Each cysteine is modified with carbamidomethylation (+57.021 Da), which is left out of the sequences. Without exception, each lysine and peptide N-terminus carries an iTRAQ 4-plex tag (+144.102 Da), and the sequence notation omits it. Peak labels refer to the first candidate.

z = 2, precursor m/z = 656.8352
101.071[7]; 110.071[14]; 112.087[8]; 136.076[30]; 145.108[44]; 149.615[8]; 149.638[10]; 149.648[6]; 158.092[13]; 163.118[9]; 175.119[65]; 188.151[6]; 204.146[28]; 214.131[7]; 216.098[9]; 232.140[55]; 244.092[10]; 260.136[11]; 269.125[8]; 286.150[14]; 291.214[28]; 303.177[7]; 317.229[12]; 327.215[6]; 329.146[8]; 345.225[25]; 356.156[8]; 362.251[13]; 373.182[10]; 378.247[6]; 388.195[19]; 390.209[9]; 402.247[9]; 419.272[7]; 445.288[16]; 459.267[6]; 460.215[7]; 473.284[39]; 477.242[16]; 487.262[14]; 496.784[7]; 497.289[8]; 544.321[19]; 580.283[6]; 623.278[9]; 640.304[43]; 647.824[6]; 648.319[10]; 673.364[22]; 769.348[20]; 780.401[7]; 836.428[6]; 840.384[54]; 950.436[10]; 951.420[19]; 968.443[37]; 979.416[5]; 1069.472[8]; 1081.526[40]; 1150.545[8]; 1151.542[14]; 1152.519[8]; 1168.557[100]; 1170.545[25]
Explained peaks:
m/z 175.119: y(1)
m/z 303.177: y(2)
m/z 390.209: y(3)
m/z 477.242: y(4)
m/z 640.304: y(5)
m/z 769.348: y(6)
m/z 840.384: y(7)
m/z 968.443: y(8)
m/z 1081.526: y(9)
m/z 232.140: b(1)
m/z 345.225: b(2)
m/z 473.284: b(3)
m/z 544.321: b(4)
m/z 673.364: b(5)
m/z 836.428: b(6)
m/z 158.092: y(1)-NH3
m/z 286.150: y(2)-NH3
m/z 373.182: y(3)-NH3
m/z 460.215: y(4)-NH3
m/z 623.278: y(5)-NH3
m/z 950.436: y(8)-H2O
m/z 951.420: y(8)-NH3
m/z 327.215: b(2)-H2O
m/z 204.146: a(1)
m/z 317.229: a(2)
m/z 445.288: a(3)
m/z 647.824: prec-H2O^2
m/z 648.319: prec-NH3^2
m/z 216.098: internal SQ
m/z 329.146: internal QAE
m/z 101.071: Q immonium
m/z 112.087: R-NH3 immonium
m/z 136.076: Y immonium
m/z 145.108: intact tag
Proposed peptide: SLQAEYSSQR
How sure: secure
Alternatives: none
PTMs: only the fixed ones
Molecular formula: C52[13C]3H89N16[15N]O20
Explained intensity: 65%
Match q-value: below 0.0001
Stretches of unproven order: none

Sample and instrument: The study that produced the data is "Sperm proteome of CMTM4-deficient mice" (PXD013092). The sample was taken from Mus musculus. Cleaved with trypsin. Recorded on Q Exactive.